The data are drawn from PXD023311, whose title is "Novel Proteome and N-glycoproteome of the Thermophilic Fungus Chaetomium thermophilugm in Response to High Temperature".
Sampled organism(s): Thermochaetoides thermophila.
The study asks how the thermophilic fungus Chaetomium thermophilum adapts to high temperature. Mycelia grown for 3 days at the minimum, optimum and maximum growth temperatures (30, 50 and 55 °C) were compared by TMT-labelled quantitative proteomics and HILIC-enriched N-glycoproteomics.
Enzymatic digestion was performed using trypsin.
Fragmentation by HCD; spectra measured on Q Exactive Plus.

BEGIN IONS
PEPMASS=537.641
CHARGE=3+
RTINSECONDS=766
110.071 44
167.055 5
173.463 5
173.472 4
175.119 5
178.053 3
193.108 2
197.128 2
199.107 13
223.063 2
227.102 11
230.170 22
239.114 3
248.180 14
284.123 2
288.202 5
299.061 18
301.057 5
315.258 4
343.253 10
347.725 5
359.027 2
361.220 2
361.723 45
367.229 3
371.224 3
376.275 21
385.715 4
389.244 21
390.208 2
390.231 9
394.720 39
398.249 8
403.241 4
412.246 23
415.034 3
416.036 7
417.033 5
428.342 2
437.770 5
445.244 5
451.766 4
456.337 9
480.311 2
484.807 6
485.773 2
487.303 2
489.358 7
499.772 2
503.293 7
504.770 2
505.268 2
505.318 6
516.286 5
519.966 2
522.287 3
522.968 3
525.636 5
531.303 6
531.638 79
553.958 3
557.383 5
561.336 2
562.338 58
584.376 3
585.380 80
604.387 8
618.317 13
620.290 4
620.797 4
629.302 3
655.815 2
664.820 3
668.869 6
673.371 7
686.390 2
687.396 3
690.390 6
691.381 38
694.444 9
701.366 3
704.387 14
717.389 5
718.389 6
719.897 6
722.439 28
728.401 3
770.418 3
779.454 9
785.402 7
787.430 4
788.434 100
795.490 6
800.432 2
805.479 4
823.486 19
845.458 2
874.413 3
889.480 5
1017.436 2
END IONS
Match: [TMT6plex]-IIEHTPEGEK[TMT6plex] - 99%
Modifications: a TMT 6/10/11-plex tag on the N-terminus and a TMT 6/10/11-plex tag on K10
Chemical formula: C66[13C]8H121N15[15N]2O22
Explained intensity: 69%
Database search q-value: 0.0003
Organism: Chaetomium thermophilum
Order taken from the database: none
Peak assignments: {"376.28": "y1", "505.32": "y2", "562.34": "y3", "691.38": "y4", "788.43": "y5", "394.72": "y5²⁺", "889.48": "y6", "445.24": "y6²⁺", "343.25": "b1", "456.34": "b2", "585.38": "b3", "722.44": "b4", "361.72": "b4²⁺", "823.49": "b5", "412.25": "b5²⁺", "487.30": "y2-H2O", "673.37": "y4-H2O", "770.42": "y5-H2O", "385.72": "y5-H2O²⁺", "504.77": "y7-H2O²⁺", "805.48": "b5-H2O", "403.24": "b5-H2O²⁺", "451.77": "b6-H2O²⁺", "516.29": "b7-H2O²⁺", "315.26": "a1", "428.34": "a2", "557.38": "a3", "694.44": "a4", "795.49": "a5", "531.64": "precursor-H2O³⁺", "199.11": "internal-TP", "227.10": "internal-PE", "239.11": "internal-HT", "284.12": "internal-PEG", "110.07": "H immonium", "230.17": "intact tag", "505.27": "y7-H2O²⁺+i"}